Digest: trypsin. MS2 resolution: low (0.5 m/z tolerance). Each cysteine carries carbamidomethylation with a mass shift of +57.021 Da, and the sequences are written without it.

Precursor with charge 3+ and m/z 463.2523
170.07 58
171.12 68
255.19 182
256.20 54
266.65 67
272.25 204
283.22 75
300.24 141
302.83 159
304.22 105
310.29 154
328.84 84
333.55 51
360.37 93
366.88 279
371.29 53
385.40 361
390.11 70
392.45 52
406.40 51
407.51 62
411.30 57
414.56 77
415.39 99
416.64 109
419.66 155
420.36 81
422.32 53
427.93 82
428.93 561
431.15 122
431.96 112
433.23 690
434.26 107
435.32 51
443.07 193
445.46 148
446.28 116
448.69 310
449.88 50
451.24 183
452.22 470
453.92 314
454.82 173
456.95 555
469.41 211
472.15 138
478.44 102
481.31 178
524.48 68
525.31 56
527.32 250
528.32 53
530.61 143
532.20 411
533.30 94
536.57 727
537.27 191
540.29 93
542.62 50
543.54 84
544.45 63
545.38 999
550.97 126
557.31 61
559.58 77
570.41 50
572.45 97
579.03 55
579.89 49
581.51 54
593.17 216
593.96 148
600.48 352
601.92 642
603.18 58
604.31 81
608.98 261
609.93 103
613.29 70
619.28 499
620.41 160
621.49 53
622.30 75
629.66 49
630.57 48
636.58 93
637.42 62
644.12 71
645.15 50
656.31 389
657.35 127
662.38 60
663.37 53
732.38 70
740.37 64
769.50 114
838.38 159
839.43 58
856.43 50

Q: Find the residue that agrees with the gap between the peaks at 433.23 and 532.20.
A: Measured gap 98.97 versus residue mass 99.07: a match to valine (V).

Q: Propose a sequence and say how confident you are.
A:
  VAVSGIELSVEER - 0.99

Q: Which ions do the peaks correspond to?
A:
mz,ion
304.22,y2+
433.23,y3+
532.20,y4+
619.28,y5+
310.29,y5++
732.38,y6+
366.88,y6++
431.15,y7++
171.12,b2+
527.32,b6+
656.31,b7+
328.84,b7++
769.50,b8+
385.40,b8++
856.43,b9+
428.93,b9++
478.44,b10++
469.41,b10-H2O++
434.26,y3+ M+1
528.32,b6+ M+1
533.30,y4+ M+1
620.41,y5+ M+1
657.35,b7+ M+1

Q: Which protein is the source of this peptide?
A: 14-3-3 protein epsilon (CGI_10024268, K1R5F2), residues 30 to 42.

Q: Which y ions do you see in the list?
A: y2, y3, y4, y5, y6 and y7.

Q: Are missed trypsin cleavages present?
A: No missed sites.

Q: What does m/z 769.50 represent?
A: Ion: b8+. m/z: 769.50. Corresponds to the first 8 residues (VAVSGIEL), charge 1+.